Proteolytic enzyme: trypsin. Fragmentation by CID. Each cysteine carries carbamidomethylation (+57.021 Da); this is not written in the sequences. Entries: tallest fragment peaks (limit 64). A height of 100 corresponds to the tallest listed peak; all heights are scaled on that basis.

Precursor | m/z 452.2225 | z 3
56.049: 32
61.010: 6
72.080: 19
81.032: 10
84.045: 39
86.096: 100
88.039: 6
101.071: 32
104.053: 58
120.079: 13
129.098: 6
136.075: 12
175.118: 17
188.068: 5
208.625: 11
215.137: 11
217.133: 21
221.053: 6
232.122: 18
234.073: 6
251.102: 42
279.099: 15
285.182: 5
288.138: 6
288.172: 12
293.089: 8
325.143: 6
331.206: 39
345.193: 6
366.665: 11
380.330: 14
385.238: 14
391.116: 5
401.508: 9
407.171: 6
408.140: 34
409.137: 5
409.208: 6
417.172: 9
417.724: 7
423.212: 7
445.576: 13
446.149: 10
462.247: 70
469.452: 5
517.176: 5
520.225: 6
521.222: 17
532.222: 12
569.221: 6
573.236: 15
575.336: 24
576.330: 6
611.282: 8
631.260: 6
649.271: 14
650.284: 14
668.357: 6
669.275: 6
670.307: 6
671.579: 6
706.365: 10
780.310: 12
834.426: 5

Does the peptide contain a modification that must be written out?
None.

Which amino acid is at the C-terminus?
R (arginine).

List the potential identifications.
1) DYEIQMLMGVR, secure

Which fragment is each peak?
mz,ion
86.096,immonium L/I
462.247,y4
104.053,immonium M
251.102,a2
84.045,immonium E-H2O
331.206,y3
408.140,b3
101.071,immonium Q
575.336,y5
72.080,immonium V
521.222,b4
175.118,y1
279.099,b2
649.271,b5
288.172,y5++
780.310,b6
136.075,immonium Y
706.365,y6
417.724,y7++
409.208,y7-NH3++
631.260,b5-H2O
288.138,MGV internal
88.039,a1
834.426,y7

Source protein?
proline dehydrogenase (yusM, I3R1E5), residues 220 to 230.

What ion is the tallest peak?
m/z 86.096 represents immonium L/I, namely the immonium ion of leucine or isoleucine.

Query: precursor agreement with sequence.
The theoretical m/z is 452.2213, which gives an error of +2.6 ppm.

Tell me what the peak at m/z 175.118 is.
The peak at m/z 175.118 is assigned to y1, which represents the last residue (R), charge 1+.